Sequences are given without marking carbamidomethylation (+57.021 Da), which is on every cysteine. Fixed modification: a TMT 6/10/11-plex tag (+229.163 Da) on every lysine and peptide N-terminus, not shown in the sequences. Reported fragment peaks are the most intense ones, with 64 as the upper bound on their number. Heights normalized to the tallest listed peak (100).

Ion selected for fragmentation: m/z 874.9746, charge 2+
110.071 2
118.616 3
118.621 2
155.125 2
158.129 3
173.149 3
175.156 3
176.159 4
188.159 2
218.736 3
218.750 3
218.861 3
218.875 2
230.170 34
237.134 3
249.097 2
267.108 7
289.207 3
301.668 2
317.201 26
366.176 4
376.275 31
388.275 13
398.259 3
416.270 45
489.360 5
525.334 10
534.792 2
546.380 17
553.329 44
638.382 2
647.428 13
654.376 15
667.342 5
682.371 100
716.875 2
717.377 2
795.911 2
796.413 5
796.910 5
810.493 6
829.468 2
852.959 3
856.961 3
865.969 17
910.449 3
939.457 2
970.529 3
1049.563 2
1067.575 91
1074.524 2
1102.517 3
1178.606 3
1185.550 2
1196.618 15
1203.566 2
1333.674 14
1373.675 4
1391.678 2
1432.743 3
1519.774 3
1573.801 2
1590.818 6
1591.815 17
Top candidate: SVHEPCYTGLK
Conf.: 99%
Other possibilities: n/a
Modifications: only the fixed ones
Chemical formula: C72[13C]8H127N17[15N]2O22S
Monoisotopic mass: 1747.9333 Da
Explained intensity: 86%
Cleavages seen: 10 of 10
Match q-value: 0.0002
Source protein: ATP synthase subunit alpha (atpA, A0A6P1ZNI9)
Observed mass: 1747.935 Da
Order taken from the database: none
Assigned peaks: b4 at 682.371; y7 at 1067.575; b2 at 416.270; b3 at 553.329; cleaved tag at 230.170; y1 at 376.275; b1 at 317.201; y3 at 546.380; precursor-H2O²⁺ at 865.969; a4 at 654.376; y8 at 1196.618; y9 at 1333.674; a2 at 388.275; y4 at 647.428; a3 at 525.334; internal HE at 267.108; y5 at 810.493; y9²⁺ at 667.342; y2 at 489.360; b10 at 1373.675; internal VHE at 366.176; a1 at 289.207; internal VH at 237.134; y6 at 970.529; b2-H2O at 398.259; y8-H2O at 1178.606; y10 at 1432.743; b7 at 1102.517; y10²⁺ iso1 at 717.377; y10²⁺ at 716.875; Imm-H at 110.071; internal HE-H2O at 249.097; b8-H2O at 1185.550; a7 at 1074.524; b6 at 939.457; b8 at 1203.566; y7-H2O at 1049.563

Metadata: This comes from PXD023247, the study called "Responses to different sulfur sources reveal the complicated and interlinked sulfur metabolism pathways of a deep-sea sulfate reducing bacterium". The specimen is from Oceanidesulfovibrio marinus. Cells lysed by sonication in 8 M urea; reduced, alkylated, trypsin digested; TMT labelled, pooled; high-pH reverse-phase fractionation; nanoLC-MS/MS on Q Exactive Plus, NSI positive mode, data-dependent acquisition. The sample: run type: fraction series; strain: CS1; material: cells. Digestion was done with trypsin. Instrument: Q Exactive Plus; fragmentation: HCD.